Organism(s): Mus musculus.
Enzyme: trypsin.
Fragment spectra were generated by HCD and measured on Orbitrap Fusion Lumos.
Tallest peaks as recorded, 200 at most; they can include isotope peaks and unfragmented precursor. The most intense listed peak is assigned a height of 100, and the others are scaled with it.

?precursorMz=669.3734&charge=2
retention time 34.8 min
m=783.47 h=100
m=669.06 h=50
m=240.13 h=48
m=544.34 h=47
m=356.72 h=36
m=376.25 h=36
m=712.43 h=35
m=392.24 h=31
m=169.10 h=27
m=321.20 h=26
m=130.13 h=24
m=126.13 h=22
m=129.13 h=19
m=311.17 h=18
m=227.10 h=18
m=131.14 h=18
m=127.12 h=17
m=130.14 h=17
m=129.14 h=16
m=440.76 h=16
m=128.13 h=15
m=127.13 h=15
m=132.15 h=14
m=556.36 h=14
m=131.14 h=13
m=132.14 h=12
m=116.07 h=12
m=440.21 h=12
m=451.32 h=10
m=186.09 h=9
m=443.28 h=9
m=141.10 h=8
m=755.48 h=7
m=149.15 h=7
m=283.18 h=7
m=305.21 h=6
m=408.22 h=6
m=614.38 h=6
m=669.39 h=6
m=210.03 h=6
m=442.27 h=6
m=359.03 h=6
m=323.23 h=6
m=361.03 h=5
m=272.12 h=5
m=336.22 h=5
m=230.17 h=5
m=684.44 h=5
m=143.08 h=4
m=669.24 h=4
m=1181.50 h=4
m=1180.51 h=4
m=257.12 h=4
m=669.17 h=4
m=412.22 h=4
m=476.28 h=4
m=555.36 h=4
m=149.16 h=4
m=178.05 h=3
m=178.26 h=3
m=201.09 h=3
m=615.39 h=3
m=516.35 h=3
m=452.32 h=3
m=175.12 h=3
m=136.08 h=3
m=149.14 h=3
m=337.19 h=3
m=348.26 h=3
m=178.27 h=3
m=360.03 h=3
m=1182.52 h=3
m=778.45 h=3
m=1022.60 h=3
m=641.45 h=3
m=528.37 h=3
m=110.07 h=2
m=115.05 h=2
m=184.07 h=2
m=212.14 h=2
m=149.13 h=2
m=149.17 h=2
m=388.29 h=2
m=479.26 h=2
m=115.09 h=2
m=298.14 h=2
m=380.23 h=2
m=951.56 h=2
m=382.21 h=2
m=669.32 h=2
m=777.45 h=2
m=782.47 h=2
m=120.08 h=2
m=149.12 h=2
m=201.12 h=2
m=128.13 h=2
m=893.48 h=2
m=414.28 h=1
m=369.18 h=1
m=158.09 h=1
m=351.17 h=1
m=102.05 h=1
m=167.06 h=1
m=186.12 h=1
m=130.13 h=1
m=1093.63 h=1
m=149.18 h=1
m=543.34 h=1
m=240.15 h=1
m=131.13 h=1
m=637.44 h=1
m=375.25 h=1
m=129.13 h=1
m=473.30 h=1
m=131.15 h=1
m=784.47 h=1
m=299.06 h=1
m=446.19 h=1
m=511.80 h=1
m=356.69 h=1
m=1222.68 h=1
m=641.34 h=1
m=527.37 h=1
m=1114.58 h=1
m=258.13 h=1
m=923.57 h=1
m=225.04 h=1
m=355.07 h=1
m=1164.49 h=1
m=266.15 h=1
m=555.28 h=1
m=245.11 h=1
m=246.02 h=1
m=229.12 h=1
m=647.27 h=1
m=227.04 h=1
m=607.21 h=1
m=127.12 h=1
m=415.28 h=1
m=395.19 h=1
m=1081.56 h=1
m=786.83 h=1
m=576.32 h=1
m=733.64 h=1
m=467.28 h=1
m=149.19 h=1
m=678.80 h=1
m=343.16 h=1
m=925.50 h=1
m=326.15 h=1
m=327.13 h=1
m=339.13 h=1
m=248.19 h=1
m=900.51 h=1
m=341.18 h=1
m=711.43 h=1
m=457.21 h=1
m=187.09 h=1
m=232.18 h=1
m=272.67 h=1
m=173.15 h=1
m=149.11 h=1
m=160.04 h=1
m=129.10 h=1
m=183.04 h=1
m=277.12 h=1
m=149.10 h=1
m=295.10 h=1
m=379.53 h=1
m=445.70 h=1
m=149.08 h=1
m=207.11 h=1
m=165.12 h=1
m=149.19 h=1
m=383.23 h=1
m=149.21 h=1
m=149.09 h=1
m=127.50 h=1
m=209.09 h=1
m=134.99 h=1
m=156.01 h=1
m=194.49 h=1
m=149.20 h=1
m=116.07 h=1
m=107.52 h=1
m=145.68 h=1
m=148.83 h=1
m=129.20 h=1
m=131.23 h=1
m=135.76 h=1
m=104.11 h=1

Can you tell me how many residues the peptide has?
Number of residues: 12.

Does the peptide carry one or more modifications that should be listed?
Yes. To be listed: a TMTpro tag on the N-terminus.

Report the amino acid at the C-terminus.
Proline, P.

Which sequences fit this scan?
  [+304.2071]-APAPAAPAAAEP, confident, 99%

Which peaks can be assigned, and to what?
ion	m/z
immonium E	102.05
y1	116.07
reporter	126.13
reporter	127.12
reporter	127.12
reporter	127.13
reporter	128.13
reporter	128.13
reporter	129.13
reporter	129.13
reporter	129.14
reporter	130.13
reporter	130.13
reporter	130.14
reporter	131.13
reporter	131.14
reporter	131.14
reporter	131.15
reporter	132.14
reporter	132.15
y2-H2O	227.10
internal APA	240.13
y2	245.11
internal PAP	266.15
internal AAE	272.12
y3-H2O	298.14
intact tag	305.21
internal APAA	311.17
internal PAPA	337.19
internal AAAE	343.16
a1	348.26
y4-H2O	369.18
b1	376.25
internal PAPAA	408.22
y5-H2O	440.21
b2	473.30
internal PAAPAA	479.26
a3	516.35
b3	544.34
y6	555.28
a5	684.44
b5	712.43
a6	755.48
b6	783.47
b6 13C	784.47
a8	923.57
b8	951.56
b9	1022.60
b10	1093.63
b11	1222.68

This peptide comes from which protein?
Brain acid soluble protein 1 (Basp1, Q91XV3), residues 196 to 207.